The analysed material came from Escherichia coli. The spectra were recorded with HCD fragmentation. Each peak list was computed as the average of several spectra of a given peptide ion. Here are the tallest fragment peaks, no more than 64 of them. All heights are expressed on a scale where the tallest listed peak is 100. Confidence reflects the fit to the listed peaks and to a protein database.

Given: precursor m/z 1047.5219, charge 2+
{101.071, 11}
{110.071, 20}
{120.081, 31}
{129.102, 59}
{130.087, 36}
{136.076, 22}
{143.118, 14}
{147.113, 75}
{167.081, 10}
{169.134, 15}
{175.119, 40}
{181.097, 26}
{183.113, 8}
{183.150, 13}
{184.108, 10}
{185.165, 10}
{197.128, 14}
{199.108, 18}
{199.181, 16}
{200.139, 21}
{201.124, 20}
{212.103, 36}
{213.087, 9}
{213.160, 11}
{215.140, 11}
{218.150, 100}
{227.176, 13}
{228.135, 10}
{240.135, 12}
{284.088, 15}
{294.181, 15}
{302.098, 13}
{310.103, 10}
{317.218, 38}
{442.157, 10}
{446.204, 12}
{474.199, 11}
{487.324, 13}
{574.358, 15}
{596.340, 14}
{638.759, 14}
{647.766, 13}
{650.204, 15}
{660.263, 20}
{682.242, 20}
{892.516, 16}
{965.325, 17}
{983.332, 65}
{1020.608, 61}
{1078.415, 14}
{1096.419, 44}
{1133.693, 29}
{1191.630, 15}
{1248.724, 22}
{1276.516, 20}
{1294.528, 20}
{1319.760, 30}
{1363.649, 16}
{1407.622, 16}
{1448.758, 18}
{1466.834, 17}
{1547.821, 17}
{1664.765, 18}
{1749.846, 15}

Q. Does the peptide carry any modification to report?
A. Yes, list a sodium ion in place of a proton on D9.

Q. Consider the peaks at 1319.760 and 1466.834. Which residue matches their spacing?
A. It works out to 147.074, which fits phenylalanine (F) (residue mass 147.068).

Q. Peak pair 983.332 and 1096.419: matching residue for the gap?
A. The residue matching the gap of 113.087 is leucine or isoleucine (L/I), residue mass 113.084.

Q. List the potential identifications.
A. EGDPNDFADIPTLLSGLVAK, carrying a sodium ion in place of a proton (+21.982 Da) at an undetermined site
Reliability: 0.99

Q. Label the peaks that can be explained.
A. 147.113 [y_1+], 218.150 [y_2+], 317.218 [y_3+], 487.324 [y_5+], 574.358 [y_6+], 1248.724 [y_12+], 1319.760 [y_13+], 1466.834 [y_14+], 302.098 [b_3+], 983.332 [b_9+], 1096.419 [b_10+], 1294.528 [b_12+], 1407.622 [b_13+], 1664.765 [b_16+], 129.102 [y_1-H2O+], 130.087 [y_1-NH3+], 200.139 [y_2-H2O+], 201.124 [y_2-NH3+], 284.088 [b_3-H2O+], 965.325 [b_9-H2O+], 1078.415 [b_10-H2O+], 1276.516 [b_12-H2O+], 181.097 [int(PT-H2O)], 184.108 [int(PN-CO)], 185.165 [int(LV-CO)], 197.128 [int(TL-H2O)], 199.108 [int(PT)], 199.181 [int(LL-CO)], 212.103 [int(PN)], 213.087 [int(DP)], 213.160 [int(LV)], 215.140 [int(TL)], 227.176 [int(LL)], 442.157 [int(DPND)], 474.199 [int(PNDF)], 682.242 [int(PNDFAD[+21.9819])], 120.081 [imm. F]

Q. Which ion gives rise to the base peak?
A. The peak at m/z 218.150 comes from y_2+, that is, the last 2 residues (AK), charge 1+.

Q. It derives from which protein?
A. Putative carboxymethylenebutenolidase (ysgA, P56262), residues 95 to 114.

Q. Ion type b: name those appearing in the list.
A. b3, b9, b10, b12, b13 and b16.